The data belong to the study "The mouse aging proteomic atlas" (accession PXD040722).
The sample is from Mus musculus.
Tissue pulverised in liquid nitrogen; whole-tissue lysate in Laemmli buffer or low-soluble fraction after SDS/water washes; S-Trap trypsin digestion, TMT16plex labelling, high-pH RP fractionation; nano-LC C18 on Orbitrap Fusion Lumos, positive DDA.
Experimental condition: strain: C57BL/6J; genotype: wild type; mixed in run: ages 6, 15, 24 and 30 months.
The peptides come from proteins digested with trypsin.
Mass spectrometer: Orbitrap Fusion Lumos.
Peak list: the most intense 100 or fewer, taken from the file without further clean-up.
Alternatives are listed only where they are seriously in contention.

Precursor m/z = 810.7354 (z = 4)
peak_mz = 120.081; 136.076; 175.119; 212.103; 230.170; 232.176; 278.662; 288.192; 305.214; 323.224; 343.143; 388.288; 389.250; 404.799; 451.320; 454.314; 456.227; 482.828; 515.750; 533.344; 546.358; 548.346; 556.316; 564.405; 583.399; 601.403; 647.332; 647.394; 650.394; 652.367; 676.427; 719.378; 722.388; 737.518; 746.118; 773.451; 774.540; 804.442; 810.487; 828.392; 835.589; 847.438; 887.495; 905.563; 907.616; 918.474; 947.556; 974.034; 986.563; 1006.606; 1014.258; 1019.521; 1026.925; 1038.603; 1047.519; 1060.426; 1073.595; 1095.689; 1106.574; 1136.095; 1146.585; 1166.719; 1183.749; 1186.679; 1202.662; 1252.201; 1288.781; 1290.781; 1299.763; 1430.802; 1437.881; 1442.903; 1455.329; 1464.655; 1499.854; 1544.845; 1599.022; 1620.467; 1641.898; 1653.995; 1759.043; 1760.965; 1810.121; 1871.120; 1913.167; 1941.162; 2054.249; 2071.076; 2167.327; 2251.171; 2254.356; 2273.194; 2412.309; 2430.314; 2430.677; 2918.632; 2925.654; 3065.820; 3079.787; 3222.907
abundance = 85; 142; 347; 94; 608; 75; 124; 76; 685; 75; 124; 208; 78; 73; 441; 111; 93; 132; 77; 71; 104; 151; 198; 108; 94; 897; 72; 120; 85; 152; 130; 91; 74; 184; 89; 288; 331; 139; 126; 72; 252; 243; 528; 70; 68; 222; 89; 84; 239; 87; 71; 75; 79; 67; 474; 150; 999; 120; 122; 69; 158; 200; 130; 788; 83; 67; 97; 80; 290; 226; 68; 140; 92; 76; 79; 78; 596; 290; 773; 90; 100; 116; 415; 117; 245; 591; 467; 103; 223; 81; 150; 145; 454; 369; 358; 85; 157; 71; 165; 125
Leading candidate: [TMTpro]-K[TMTpro]VAGMAK[TMTpro]PNMIISVNGDLVTIR
Reliability: 0.99
Close rivals: none close
Modified residues: a TMTpro tag on the N-terminus, a TMTpro tag on K1 and a TMTpro tag on K7; Molecular formula: C125[13C]21H254N32[15N]6O38S2; Theoretical neutral mass: 3238.9079 Da; Explained intensity: 53%; Bonds covered: 18 of 21; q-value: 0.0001; From protein: Fatty acid-binding protein, adipocyte (Fabp4, P04117); Position in protein: 32-53; Precursor neutral mass: 3238.912 Da
Identified fragments: y10 at 1073.595; y5 at 601.403; y11 at 1186.679; y15 at 1641.898; whole tag at 305.214; b7 at 1599.022; b10 at 1941.162; y8 at 887.495; b11 at 2054.249; b9 at 1810.121; y1 at 175.119; y12 at 1299.763; precursor²⁺ at 1620.467; y7 at 773.451; a10 at 1913.167; y9 at 986.563; y13 at 1430.802; b12 at 2167.327; b6 at 1166.719; b1 at 737.518; b5²⁺ at 548.346; b13 at 2254.356; b4²⁺ at 482.828; internal PNM at 343.143; b5 at 1095.689; b3²⁺ at 454.314; internal PN at 212.103; internal PNMI at 456.227; y20²⁺ at 1202.662; y3 at 389.250; y14 at 1544.845; b21 at 3065.820; b9²⁺ at 905.563; b3 at 907.616; y21²⁺ at 1252.201